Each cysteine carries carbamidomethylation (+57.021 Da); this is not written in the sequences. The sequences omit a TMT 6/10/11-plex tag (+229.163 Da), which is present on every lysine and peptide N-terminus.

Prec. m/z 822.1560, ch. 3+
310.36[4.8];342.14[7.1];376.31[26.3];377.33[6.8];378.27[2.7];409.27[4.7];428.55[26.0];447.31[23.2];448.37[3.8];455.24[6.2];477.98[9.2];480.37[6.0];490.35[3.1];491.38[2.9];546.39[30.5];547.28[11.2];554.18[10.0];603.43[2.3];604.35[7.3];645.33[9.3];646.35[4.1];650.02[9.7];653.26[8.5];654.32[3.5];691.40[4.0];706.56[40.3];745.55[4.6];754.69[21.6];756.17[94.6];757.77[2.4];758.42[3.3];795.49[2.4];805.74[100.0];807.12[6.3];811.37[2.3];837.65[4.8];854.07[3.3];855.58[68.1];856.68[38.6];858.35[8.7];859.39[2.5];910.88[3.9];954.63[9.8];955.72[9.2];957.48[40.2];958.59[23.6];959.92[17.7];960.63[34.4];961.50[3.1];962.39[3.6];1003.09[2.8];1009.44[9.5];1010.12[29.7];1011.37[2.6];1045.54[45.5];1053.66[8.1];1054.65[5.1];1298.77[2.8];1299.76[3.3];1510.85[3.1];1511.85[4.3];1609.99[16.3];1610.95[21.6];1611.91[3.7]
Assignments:
* 376.31 = y(1) +K
* 447.31 = y(2) +A
* 546.39 = y(3) +V
* 645.33 = y(4) +V
* 758.42 = y(5) +L
* 855.58 = y(6) +P
* 428.55 = y(6)²⁺
* 954.63 = y(7) +V
* 477.98 = y(7)²⁺
* 1053.66 = y(8) +V
* 754.69 = y(12)²⁺
* 858.35 = b(6)
* 957.48 = b(7) +V
* 1298.77 = b(10) +PDE
* 650.02 = b(10)²⁺
* 706.56 = b(11)²⁺ +I
* 1510.85 = b(12) +V
* 756.17 = b(12)²⁺
* 1609.99 = b(13) +V
* 805.74 = b(13)²⁺
* 854.07 = b(14)²⁺ +P
* 959.92 = b(16)²⁺ +LV
* 1009.44 = b(17)²⁺ +V
* 1045.54 = b(18)²⁺ +A
* 837.65 = y(6)-H2O
* 377.33 = y(1) iso1
* 448.37 = y(2) iso1
* 547.28 = y(3) iso1
* 646.35 = y(4) iso1
* 856.68 = y(6) iso1
* 859.39 = b(6) iso1
* 958.59 = b(7) iso1
Proposed peptide: TMPGEIVPDEIVVPLVVAK [very strong, 99%]
Modifications: only the fixed ones
Elemental formula: C108[13C]8H196N22[15N]2O31S
Theoretical neutral mass: 2463.4428 Da
Precursor mass error: +1.4 ppm
Explained intensity: 77%
Bond coverage: 11 of 18
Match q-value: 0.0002
Neutral mass: 2463.446 Da

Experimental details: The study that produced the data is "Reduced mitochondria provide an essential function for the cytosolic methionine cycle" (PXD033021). The sample was prepared from Paratrimastix pyriformis. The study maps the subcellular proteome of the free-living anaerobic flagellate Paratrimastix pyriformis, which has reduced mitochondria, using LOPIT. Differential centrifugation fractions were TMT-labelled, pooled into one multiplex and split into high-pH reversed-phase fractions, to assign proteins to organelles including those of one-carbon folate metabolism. The sample: material: cells; tmt channels: differential centrifugation subcellular fractions (LOPIT). The proteins had been digested by trypsin. MS/MS on Orbitrap Fusion, fragmentation by CID. Fragment tolerance: 0.5 m/z.